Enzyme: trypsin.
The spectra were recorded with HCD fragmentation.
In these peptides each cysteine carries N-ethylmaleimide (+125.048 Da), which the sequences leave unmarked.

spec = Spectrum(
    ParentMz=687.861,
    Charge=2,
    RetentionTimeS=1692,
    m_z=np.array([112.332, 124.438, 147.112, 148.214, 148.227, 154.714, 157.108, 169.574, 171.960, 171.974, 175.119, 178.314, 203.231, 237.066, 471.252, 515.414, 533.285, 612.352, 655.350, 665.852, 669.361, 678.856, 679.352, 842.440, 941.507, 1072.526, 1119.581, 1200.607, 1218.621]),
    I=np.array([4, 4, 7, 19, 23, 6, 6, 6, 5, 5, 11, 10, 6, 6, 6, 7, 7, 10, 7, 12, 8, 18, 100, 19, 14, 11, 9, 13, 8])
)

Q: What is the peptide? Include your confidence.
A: RVVQETEVMAGR (confident, 98%)

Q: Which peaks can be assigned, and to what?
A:
175.12	y1
533.29	y5
1218.62	y11
612.35	b5
842.44	b7
941.51	b8
471.25	b8(2+)
1072.53	b9
1200.61	b11
157.11	y1-18
678.86	precursor-18(2+)
679.35	precursor-17(2+)

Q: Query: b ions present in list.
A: b5, b7, b8, b9 and b11.

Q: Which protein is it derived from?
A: Uncharacterized protein (FGENESH: predicted gene_4.187, A0A0K3CDC8, Rhodotorula toruloides), residues 124 to 135.

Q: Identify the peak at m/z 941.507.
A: You are looking at b8 at m/z 941.507, which corresponds to the first 8 residues (RVVQETEV), charge 1+.

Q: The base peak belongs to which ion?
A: m/z 679.352, ion precursor-17(2+), the whole peptide after loss of ammonia.